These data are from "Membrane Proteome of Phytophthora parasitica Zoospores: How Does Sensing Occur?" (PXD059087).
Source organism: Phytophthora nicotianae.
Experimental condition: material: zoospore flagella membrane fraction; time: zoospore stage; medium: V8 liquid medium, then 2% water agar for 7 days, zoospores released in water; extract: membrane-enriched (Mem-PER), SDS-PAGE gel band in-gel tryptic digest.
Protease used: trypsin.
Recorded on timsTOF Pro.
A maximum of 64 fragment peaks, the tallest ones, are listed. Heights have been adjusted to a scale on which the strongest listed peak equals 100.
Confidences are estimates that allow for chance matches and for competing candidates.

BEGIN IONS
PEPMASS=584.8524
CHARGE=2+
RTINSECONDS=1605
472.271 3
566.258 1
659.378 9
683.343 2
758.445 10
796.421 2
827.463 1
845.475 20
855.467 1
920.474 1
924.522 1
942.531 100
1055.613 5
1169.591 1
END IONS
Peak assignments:
- y6, 659.378
- y7, 758.445
- y8-H2O, 827.463
- y8, 845.475
- y9-H2O, 924.522
- y9, 942.531
- y10, 1055.613
Call: ILPSVGNEVLK
Estimated confidence: confident, 99%
Alternative assignments: none
Mods: none
Molecular formula: C53H93N13O16
Calculated mass: 1167.6863 Da
Intensity explained: 93%
Bonds covered: 5 of 10
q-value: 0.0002
Organism: Phytophthora nicotianae
Observed mass: 1167.690 Da